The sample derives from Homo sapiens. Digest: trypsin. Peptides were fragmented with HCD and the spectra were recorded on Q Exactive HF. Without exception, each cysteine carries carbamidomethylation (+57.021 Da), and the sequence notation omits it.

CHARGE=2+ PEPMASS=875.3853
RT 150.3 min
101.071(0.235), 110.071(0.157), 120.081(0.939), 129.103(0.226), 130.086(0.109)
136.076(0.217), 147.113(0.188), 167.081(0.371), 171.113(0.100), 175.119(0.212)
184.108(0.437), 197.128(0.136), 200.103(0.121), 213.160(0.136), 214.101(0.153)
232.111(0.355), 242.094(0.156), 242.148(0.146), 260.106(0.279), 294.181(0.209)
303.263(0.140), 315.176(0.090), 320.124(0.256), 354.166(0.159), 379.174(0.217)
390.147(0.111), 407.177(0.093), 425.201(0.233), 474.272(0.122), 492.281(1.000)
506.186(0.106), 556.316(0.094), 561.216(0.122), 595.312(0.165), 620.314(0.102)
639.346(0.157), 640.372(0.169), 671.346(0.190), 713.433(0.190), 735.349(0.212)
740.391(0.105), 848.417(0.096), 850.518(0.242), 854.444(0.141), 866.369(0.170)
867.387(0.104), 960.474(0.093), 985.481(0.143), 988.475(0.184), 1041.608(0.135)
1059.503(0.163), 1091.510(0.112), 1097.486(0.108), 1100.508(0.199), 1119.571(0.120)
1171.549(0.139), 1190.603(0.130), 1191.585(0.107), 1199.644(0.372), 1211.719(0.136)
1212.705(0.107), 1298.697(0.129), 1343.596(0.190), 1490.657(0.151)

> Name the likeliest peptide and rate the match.
QMFGN[Deamidated]ADMNTFPTFK
Confidence: 0.98
Could also be: none found

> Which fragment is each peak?
101.071,a1
120.081,imm F
129.103,y1-H2O
130.086,y1-NH3
147.113,y1
232.111,a2
242.094,b2-H2O
260.106,b2
294.181,y2
320.124,internal FGN[Deamidated]
379.174,a3
390.147,b3-NH3
407.177,b3
474.272,y4-H2O
492.281,y4
561.216,b5-H2O
639.346,y5
740.391,y6
854.444,y7
866.369,prec-H2O(2+)
985.481,y8
1100.508,y9
1171.549,y10
1343.596,y12
1490.657,y13